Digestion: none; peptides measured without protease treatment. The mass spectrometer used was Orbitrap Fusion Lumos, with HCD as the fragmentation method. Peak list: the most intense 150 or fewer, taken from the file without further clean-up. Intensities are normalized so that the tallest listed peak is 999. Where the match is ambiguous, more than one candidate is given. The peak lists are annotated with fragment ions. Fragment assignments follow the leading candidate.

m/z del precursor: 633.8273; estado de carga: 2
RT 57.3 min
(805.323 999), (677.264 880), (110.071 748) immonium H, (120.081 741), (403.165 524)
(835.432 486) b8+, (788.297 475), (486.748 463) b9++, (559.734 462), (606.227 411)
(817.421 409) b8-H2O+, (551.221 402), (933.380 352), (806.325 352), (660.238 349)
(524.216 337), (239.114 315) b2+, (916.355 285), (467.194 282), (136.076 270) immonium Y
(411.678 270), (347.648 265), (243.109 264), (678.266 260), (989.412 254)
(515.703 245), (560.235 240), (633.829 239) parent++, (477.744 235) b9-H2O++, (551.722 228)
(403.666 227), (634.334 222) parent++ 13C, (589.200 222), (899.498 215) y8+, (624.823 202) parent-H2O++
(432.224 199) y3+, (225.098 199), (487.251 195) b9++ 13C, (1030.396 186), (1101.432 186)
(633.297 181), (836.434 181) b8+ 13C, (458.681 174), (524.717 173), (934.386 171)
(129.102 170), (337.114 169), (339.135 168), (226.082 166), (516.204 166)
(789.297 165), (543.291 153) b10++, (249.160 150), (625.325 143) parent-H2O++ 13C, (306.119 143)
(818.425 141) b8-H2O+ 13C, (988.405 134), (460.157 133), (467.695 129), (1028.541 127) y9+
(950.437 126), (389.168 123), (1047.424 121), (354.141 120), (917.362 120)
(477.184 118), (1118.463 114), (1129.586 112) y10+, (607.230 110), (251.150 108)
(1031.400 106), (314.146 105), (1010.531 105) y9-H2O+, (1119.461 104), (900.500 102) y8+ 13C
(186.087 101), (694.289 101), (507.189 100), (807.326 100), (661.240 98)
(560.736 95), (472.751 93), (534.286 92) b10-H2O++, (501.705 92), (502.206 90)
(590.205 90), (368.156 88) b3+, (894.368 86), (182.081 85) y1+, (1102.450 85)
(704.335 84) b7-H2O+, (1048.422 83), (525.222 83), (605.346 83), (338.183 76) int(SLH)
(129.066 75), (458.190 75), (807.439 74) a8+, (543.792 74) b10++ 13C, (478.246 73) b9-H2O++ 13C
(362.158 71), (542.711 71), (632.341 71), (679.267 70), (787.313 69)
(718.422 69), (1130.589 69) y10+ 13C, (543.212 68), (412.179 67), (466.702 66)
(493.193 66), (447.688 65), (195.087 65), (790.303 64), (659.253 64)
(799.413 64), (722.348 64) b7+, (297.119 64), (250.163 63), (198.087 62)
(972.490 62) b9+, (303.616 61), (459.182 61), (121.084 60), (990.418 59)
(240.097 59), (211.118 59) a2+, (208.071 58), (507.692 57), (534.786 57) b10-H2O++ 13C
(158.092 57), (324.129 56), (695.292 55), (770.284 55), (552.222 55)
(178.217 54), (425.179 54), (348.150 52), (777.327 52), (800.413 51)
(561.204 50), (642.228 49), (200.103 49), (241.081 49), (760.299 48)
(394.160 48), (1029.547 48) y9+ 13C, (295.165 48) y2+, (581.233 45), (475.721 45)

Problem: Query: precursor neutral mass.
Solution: The calculation (m/z − 1.00728) × 2 returns 1265.640 Da.

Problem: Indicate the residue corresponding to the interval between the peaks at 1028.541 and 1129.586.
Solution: That is a gap of 101.045, so it matches threonine (T) (residue mass 101.048).

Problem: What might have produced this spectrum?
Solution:
  HTEPAVSLHLY: 99%

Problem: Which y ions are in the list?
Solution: y1, y2, y3, y8, y9 and y10.

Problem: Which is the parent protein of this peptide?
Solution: Cysteine dioxygenase type 1 (CDO1, Q16878), residues 147 to 157.